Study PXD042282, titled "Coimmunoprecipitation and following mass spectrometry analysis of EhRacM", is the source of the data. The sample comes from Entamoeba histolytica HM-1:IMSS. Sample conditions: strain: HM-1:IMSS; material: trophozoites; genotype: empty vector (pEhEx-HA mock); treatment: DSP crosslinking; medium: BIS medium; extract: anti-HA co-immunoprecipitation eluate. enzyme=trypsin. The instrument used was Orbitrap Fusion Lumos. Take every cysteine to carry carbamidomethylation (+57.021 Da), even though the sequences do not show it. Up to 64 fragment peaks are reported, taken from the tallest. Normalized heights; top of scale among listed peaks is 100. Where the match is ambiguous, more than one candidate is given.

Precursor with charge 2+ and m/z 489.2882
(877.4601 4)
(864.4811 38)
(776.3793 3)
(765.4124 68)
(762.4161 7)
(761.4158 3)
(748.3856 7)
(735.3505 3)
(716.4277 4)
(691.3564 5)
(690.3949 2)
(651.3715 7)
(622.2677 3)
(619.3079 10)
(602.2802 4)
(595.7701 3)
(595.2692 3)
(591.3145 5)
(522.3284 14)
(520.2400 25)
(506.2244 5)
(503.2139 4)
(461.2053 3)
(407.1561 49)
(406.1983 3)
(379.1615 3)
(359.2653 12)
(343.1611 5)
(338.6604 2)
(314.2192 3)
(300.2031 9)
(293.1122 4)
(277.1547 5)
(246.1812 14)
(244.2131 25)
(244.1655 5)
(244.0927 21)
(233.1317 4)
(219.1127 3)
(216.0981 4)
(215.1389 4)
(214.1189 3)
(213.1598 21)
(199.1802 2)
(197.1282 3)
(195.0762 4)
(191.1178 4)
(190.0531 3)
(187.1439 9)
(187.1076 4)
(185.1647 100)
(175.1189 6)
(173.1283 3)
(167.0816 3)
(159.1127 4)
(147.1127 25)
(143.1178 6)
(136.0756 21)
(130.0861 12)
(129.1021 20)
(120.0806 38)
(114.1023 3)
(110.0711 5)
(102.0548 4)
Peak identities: y1 +K (147.1127), y2 +V (246.1812), y3 +L (359.2653), y4 +Y (522.3284), y5 +E (651.3715), y6 +N (765.4124), y7 +V (864.4811), b2 +IV (213.1598), b5 +NEY (619.3079), y1-H2O (129.1021), y1-NH3 (130.0861), y6-NH3 (748.3856), b5-NH3 (602.2802), a2 (185.1647), a5 (591.3145), int. VN (214.1189), int. NE-CO (216.0981), int. NE (244.0927), int. YL (277.1547), int. EY (293.1122), int. VNE (343.1611), int. EYL (406.1983), int. NEY (407.1561), int. VNEY (506.2244), int. NEYL (520.2400), imm. E (102.0548), imm. Y (136.0756)
Putative peptide: IVNEYLVK (99%)
Formula: C46H76N10O13
Calculated mass: 976.5593 Da
Mass error: +2.6 ppm
Share of listed intensity explained: 71%
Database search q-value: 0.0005
Protein match: F-BAR domain-containing protein (EHI_065490, B1N368)
Protein positions: 123-130
Organism: Entamoeba histolytica